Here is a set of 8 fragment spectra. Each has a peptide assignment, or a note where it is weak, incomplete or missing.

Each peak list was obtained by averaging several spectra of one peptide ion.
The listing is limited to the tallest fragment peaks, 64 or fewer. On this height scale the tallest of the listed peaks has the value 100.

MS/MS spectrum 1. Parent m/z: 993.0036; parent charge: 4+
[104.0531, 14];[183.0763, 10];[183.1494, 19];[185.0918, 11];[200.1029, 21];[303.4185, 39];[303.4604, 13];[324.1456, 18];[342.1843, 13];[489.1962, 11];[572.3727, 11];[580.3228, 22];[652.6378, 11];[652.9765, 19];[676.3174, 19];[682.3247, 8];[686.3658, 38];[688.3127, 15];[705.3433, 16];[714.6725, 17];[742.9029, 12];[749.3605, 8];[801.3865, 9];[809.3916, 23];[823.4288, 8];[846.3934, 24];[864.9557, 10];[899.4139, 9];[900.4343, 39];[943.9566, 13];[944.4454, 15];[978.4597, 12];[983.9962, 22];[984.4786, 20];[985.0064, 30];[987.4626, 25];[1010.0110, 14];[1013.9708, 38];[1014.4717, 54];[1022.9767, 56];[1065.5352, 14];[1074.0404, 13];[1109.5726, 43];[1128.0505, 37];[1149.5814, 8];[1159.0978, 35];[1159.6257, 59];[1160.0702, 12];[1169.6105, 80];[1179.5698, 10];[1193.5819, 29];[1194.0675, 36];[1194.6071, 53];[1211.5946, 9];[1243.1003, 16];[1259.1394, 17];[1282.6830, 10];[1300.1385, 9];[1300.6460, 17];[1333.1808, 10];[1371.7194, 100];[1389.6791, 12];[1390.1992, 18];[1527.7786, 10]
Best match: HWLTVGDPAREFTM(ox)TQSAPLMVLPDPDEFVVVQVK, probable, 90%
Cleavages seen: 13 of 34
Ions assigned: 1371.7194 is y12 | 1159.6257 is y10 | 1022.9767 is b18^2 | 1014.4717 is b18-17^2 | 1013.9708 is b18-18^2 | 686.3658 is y12^2 | 1128.0505 is b20^2 | 1194.0675 is b21^2 M+1 | 1193.5819 is b21^2 | 987.4626 is b17^2 | 809.3916 is b7 | 580.3228 is y10^2 | 324.1456 is b2 | 714.6725 is b19^3 | 705.3433 is b12^2 | 1243.1003 is b22^2 | 944.4454 is b16^2 M+1 | 104.0531 is M immonium | 943.9566 is b16^2 | 342.1843 is internal-PLM | 978.4597 is b17-18^2 | 742.9029 is y13^2 | 489.1962 is internal-PDEF | 572.3727 is y5 | 682.3247 is b18^3

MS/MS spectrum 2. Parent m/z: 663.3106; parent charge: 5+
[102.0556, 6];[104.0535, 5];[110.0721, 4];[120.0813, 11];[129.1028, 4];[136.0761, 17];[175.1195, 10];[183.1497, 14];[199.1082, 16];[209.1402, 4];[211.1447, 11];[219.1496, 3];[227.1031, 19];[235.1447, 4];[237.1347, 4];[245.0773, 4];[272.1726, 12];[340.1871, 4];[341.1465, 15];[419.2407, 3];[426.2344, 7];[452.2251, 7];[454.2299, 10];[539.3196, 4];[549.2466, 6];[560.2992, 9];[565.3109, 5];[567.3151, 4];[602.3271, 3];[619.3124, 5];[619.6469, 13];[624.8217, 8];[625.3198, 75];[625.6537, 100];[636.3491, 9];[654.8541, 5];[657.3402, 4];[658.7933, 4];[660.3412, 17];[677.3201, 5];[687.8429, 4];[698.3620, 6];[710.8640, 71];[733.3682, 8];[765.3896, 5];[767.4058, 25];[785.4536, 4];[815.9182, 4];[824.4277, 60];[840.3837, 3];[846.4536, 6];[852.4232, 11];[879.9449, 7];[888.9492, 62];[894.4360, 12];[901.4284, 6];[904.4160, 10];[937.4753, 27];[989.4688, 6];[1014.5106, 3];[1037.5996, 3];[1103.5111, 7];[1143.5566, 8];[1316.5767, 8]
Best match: HVVTFNMDEYVGLPKEHPESYYSFMHR, probable, 90%
Cleavages seen: 8 of 26
Ions assigned: 136.0761 is Y immonium | 120.0813 is F immonium | 175.1195 is y1 | 904.4160 is y14^2 | 1316.5767 is y10 | 1103.5111 is b19-17^2 | 102.0556 is E immonium | 698.3620 is b6 | 989.4688 is y16^2 | 677.3201 is y5 | 104.0535 is M immonium | 110.0721 is H immonium | 658.7933 is y10^2 | 237.1347 is b2 | 209.1402 is a2 | 419.2407 is b4-18 | 840.3837 is y6

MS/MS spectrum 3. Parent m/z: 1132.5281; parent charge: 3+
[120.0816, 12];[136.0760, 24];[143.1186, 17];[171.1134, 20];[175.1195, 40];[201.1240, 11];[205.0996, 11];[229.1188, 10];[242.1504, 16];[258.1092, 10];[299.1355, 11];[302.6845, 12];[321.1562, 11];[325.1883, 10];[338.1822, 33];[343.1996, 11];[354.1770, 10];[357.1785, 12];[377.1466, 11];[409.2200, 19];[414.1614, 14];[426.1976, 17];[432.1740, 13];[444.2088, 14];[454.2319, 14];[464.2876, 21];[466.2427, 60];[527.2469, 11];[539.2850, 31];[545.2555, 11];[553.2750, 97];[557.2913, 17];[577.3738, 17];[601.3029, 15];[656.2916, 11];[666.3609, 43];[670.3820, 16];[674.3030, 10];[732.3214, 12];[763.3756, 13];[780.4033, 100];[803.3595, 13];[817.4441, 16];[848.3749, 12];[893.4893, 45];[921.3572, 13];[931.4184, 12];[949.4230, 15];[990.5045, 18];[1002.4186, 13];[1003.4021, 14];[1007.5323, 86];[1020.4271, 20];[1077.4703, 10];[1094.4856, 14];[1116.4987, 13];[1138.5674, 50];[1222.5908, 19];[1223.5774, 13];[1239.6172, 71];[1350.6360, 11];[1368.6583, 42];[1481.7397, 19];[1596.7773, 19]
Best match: GLATEFNDTYAGGSVGGTTDLETMNLNLSGAYR, secure, 99%
Cleavages seen: 19 of 32
Ions assigned: 780.4033 is y7 | 553.2750 is y5 | 1007.5323 is y9 | 1239.6172 is y11 | 466.2427 is y4 | 1138.5674 is y10 | 893.4893 is y8 | 666.3609 is y6 | 1368.6583 is y12 | 175.1195 is y1 | 338.1822 is y2 | 136.0760 is Y immonium | 171.1134 is b2 | 1481.7397 is y13 | 409.2200 is y3 | 1596.7773 is y14 | 1222.5908 is y11-17 | 990.5045 is y9-17 | 143.1186 is a2 | 242.1504 is b3 | 601.3029 is b6-18 | 949.4230 is b9 | 454.2319 is b5-18 | 1094.4856 is b10-18 | 763.3756 is y7-17 | 1223.5774 is y11-17 M+1 | 120.0816 is F immonium | 848.3749 is b8 | 931.4184 is b9-18 | 1350.6360 is y12-18 | 343.1996 is b4 | 201.1240 is internal-LS | 321.1562 is y2-17 | 377.1466 is internal-FND | 325.1883 is b4-18 | 229.1188 is internal-DL

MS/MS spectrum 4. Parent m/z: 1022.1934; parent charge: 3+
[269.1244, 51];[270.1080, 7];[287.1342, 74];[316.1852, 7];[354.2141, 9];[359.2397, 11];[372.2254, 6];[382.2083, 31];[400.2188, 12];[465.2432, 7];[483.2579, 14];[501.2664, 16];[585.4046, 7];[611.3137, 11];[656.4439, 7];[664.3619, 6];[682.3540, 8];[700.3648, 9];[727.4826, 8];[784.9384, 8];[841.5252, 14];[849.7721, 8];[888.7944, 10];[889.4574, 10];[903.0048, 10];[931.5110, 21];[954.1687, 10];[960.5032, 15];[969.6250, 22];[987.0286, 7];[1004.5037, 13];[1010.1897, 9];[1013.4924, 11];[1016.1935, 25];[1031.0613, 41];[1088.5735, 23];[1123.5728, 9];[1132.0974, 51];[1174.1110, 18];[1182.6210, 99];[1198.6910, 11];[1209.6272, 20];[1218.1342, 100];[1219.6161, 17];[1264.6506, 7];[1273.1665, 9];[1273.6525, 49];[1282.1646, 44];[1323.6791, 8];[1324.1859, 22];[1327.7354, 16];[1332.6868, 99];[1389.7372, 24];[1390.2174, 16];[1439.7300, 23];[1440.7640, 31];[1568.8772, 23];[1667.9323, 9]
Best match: GQTLTQ(deam)ATSDAQGHVQLENDKNAALLLAR, secure, 99%
Cleavages seen: 21 of 28
Ions assigned: 1218.1342 is y23^2 | 1182.6210 is y22^2 | 287.1342 is b3 | 269.1244 is b3-18 | 1132.0974 is y21^2 | 1273.6525 is y24-18^2 | 1031.0613 is y19^2 | 382.2083 is b4-18 | 1016.1935 is precursor-18^3 | 1389.7372 is y26^2 | 1568.8772 is y14 | 1088.5735 is y20^2 | 969.6250 is y9 | 1324.1859 is y25-18^2 | 931.5110 is y17^2 | 1209.6272 is y23-17^2 | 1174.1110 is y22-17^2 | 501.2664 is b5 | 1327.7354 is y12 | 1390.2174 is y26^2 M+1 | 960.5032 is y27^3 | 483.2579 is b5-18 | 841.5252 is y8 | 400.2188 is b4 | 1198.6910 is y11 | 359.2397 is y3 | 903.0048 is y16^2 | 1123.5728 is y21-17^2 | 1667.9323 is y15 | 784.9384 is y14^2 | 727.4826 is y7 | 585.4046 is y5 | 656.4439 is y6 | 270.1080 is b3-17 | 316.1852 is internal-TLT | 987.0286 is y18-17^2 | 372.2254 is a4 | 664.3619 is y12^2

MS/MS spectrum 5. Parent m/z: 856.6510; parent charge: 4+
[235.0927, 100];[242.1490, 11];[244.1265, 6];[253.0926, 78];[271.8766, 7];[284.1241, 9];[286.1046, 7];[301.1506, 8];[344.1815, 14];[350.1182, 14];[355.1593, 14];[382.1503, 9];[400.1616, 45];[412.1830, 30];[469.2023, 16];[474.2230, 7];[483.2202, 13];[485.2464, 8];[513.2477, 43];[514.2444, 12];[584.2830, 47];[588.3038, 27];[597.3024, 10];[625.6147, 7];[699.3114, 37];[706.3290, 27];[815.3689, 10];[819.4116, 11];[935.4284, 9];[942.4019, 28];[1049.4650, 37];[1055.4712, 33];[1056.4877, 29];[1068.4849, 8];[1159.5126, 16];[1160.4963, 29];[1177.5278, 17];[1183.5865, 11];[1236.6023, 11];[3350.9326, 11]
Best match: HDFIAN(deam)GGELKPQEN(deam)PNAQAIQDDLKDIDSE, uncertain, 50% / HDFIAN(deam)GGELKPQENPN(deam)AQAIQDDLKDIDSE, uncertain, 40%
Ions assigned (first sequence): 235.0927 is y2 | 253.0926 is b2 | 584.2830 is b5 | 400.1616 is b3 | 513.2477 is b4 | 1049.4650 is y9 | 699.3114 is b6 | 1055.4712 is b10 | 1056.4877 is b10 M+1 | 1160.4963 is y10-17 | 942.4019 is b9 | 706.3290 is y6 | 1177.5278 is y10 | 1159.5126 is y10-18 | 355.1593 is internal-PQE | 350.1182 is y3 | 514.2444 is b4 M+1 | 1183.5865 is b11 | 819.4116 is y7 | 242.1490 is internal-IQ | 382.1503 is b3-18 | 935.4284 is y17-17^2 | 485.2464 is a4 | 244.1265 is internal-KD

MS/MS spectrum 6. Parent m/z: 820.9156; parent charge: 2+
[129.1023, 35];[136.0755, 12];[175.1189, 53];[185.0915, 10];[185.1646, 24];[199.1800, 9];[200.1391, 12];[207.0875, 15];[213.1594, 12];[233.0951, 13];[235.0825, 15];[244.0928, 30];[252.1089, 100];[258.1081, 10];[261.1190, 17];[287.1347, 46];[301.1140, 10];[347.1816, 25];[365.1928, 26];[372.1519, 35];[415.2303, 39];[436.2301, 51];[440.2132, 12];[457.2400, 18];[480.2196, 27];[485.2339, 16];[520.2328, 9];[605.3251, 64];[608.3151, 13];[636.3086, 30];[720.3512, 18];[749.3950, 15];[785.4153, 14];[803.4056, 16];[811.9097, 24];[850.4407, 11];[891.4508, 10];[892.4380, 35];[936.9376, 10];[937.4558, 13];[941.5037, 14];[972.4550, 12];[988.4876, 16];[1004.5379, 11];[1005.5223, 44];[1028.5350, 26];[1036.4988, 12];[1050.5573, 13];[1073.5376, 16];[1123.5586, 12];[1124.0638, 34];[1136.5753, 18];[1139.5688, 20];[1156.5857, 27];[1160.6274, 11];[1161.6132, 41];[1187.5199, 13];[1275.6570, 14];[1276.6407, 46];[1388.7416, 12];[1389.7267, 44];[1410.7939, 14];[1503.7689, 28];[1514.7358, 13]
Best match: HNIDGVIATN(deam)TTLDR, secure, 99%
Cleavages seen: 9 of 14
Ions assigned: 252.1089 is b2 | 605.3251 is y5 | 175.1189 is y1 | 1276.6407 is y12 | 1389.7267 is y13 | 1005.5223 is y9 | 1161.6132 is y11 | 892.4380 is y8 | 636.3086 is b6 | 1503.7689 is y14 | 480.2196 is b4 | 365.1928 is b3 | 347.1816 is b3-18 | 811.9097 is precursor-18^2 | 185.1646 is internal-VI-28 | 720.3512 is y6 | 803.4056 is b8-17 | 988.4876 is y9-17 | 235.0825 is b2-17 | 749.3950 is b7 | 608.3151 is a6 | 213.1594 is internal-VI | 1036.4988 is b10

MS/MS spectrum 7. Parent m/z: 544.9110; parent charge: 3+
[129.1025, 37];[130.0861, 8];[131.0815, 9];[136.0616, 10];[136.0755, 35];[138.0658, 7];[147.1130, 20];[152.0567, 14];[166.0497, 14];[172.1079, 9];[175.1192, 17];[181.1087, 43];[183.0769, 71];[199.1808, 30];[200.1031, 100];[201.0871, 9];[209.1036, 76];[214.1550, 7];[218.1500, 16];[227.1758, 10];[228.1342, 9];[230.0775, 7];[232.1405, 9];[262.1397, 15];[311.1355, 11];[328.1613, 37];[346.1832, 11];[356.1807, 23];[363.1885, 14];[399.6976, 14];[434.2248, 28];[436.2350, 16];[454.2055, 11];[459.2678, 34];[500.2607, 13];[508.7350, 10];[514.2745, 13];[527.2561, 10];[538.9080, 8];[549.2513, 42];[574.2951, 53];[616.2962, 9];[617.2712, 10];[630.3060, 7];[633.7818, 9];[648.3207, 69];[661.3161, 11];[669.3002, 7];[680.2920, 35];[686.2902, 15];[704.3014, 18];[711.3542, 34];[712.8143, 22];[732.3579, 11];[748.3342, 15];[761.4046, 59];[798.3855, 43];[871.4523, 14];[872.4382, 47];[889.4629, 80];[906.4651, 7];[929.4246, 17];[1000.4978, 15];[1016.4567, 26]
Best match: HASASYSMSHDLNGR, secure, 99%
Cleavages seen: 14 of 14
Ions assigned: 209.1036 is b2 | 574.2951 is y5 | 181.1087 is a2 | 798.3855 is y7 | 136.0755 is Y immonium | 711.3542 is y6 | 459.2678 is y4 | 1016.4567 is y9 | 356.1807 is y6^2 | 712.8143 is y13^2 | 704.3014 is b7 | 175.1192 is y1 | 929.4246 is y8 | 748.3342 is y14^2 | 686.2902 is b7-18 | 399.6976 is y7^2 | 346.1832 is y3 | 454.2055 is b5 | 508.7350 is y9^2 | 617.2712 is b6 | 633.7818 is y11^2 | 232.1405 is y2 | 538.9080 is precursor-18^3 | 669.3002 is y12^2

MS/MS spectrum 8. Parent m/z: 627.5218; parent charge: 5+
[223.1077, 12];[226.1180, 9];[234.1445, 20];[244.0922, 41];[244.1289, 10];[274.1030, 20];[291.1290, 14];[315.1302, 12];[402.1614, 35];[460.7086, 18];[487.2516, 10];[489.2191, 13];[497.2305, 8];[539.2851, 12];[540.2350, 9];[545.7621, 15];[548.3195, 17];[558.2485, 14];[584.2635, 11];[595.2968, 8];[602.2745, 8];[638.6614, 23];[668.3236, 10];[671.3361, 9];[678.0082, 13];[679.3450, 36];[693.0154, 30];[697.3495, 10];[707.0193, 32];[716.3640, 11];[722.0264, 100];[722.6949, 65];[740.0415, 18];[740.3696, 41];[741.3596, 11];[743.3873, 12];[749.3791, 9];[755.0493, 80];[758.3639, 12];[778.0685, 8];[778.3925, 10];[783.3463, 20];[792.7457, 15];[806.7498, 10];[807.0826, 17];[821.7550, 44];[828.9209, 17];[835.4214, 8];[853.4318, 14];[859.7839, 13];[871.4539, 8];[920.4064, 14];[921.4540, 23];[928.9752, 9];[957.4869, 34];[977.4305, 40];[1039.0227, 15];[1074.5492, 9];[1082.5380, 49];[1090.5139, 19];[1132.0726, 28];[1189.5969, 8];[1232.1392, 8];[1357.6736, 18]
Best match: GVSADQISIVSYGKEKPAVLGHDEAAYSKN, probable, 90%
Cleavages seen: 9 of 29
Ions assigned: 722.0264 is y20^3 | 755.0493 is y21^3 | 1082.5380 is y20^2 | 821.7550 is y23^3 | 244.0922 is internal-DQ | 402.1614 is internal-SADQ | 957.4869 is y18^2 | 693.0154 is y19^3 | 1132.0726 is y21^2 | 638.6614 is y18^3 | 274.1030 is internal-SAD | 1039.0227 is y19^2 | 792.7457 is y22^3 | 853.4318 is b9-18 | 558.2485 is b6 | 758.3639 is b8 | 315.1302 is internal-ADQ | 244.1289 is b3 | 540.2350 is b6-18 | 226.1180 is b3-18 | 671.3361 is b7 | 928.9752 is y17^2 | 871.4539 is b9 | 1232.1392 is y23^2

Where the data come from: Biological source: Escherichia coli. Fragmentation | HCD.